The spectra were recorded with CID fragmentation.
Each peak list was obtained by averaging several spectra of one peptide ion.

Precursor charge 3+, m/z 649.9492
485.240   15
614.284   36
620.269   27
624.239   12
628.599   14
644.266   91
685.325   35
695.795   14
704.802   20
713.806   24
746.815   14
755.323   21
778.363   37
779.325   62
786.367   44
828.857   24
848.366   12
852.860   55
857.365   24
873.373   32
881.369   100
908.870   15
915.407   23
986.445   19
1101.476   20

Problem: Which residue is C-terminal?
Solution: Arginine, written R.

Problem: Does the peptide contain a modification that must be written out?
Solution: No.

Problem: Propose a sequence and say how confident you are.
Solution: WGFMSTHDAETAEYFR (99%)

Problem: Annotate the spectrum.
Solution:
485.240	y3
614.284	y4
644.266	p-NH3^3+
685.325	y5
704.802	y12-H2O^2+
713.806	y12^2+
779.325	y13^2+
786.367	y6
852.860	y14^2+
881.369	y15^2+
915.407	y7
986.445	y8
1101.476	y9

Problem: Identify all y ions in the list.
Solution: y3, y4, y5, y6, y7, y8, y9, y12, y13, y14 and y15.

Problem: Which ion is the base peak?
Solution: m/z 881.369 corresponds to y15^2+, i.e. the last 15 residues (GFMSTHDAETAEYFR), charge 2+.

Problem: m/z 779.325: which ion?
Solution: The signal at m/z 779.325 is annotated y13^2+: the last 13 residues (MSTHDAETAEYFR), charge 2+.